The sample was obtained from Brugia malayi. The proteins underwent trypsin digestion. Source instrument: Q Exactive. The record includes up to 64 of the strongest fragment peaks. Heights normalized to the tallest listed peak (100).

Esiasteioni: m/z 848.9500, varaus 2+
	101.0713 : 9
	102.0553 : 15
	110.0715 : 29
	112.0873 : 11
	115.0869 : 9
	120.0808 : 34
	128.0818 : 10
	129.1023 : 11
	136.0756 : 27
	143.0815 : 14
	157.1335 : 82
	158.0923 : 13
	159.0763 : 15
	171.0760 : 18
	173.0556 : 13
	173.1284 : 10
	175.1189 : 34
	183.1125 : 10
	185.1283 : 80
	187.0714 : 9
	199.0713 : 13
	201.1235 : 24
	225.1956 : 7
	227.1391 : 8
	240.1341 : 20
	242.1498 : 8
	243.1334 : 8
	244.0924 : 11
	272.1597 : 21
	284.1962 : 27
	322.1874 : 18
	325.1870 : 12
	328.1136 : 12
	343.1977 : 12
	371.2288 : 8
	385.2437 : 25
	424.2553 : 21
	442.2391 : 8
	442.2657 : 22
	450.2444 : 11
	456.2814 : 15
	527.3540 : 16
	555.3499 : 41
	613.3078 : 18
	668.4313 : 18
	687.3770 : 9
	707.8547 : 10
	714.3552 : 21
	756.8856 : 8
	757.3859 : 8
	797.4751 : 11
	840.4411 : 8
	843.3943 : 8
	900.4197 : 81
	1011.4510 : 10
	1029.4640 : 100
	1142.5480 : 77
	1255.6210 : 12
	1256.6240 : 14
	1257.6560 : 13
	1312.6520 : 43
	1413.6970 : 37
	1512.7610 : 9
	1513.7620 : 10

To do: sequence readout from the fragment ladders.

The 2+ precursor ion, m/z 848.9500, has neutral mass 1695.885 Da.

From the C-terminus, the y series, with water plus one proton (19.018) as its origin:
y1 175.1189: +156.1011 = R
y2 322.1874: +147.0685 = F
y3 450.2444: +128.0570 = Q
y4 613.3078: +163.0634 = Y
y5 714.3552: +101.0474 = T
y6 843.3943: +129.0391 = E
y7 900.4197: +57.0254 = G
y8 1029.4640: +129.0443 = E
y9 1142.5480: +113.0840 = L/I
y10 1255.6210: +113.0730 = L/I
y11 1312.6520: +57.0310 = G
y12 1413.6970: +101.0450 = T
y13 1512.7610: +99.0640 = V
Remaining mass between the last y ion and MH+: 184.13 = possibly A + L/I (order not shown)

b series, N-terminal residue first, counted from a proton (1.007):
b2 185.1283: +184.1210 = possibly A + L/I (order not shown)
b3 284.1962: +99.0679 = V
b4 385.2437: +101.0475 = T
b5 442.2657: +57.0220 = G
b6 555.3499: +113.0842 = L/I
b7 668.4313: +113.0814 = L/I
b8 797.4751: +129.0438 = E

Sequence with mass gaps: (184.1210 Da)VTGLLEGETYQFR. Mass does not tell L from I, so L stands for either.

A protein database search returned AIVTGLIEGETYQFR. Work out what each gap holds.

184.1210 = AI (calculated 184.121)
Whole peptide: calculated 1695.883 Da, measured 1695.885.

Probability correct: 99%
Interpreted peaks: 101.07: immonium Q, 102.06: immonium E, 112.09: immonium R-NH3, 120.08: immonium F, 136.08: immonium Y, 157.13: a2, 158.09: y1-NH3, 159.08: internal TG, 173.13: internal VT-CO, 175.12: y1, 183.11: internal VT-H2O, 185.13: b2, 187.07: internal EG, 201.12: internal VT, 243.13: internal IE, 272.16: internal TGL, 284.20: b3, 322.19: y2, 371.23: internal IVTG, 385.24: b4, 424.26: b5-H2O, 442.27: b5, 450.24: y3, 527.35: a6, 555.35: b6, 613.31: y4, 668.43: b7, 714.36: y5, 756.89: y13²⁺, 757.39: y13²⁺+i, 797.48: b8, 840.44: p-NH3²⁺, 843.39: y6, 900.42: y7, 1011.45: y8-H2O, 1029.46: y8, 1142.55: y9, 1255.62: y10, 1256.62: y10+i, 1312.65: y11, 1413.70: y12, 1512.76: y13, 1513.76: y13+i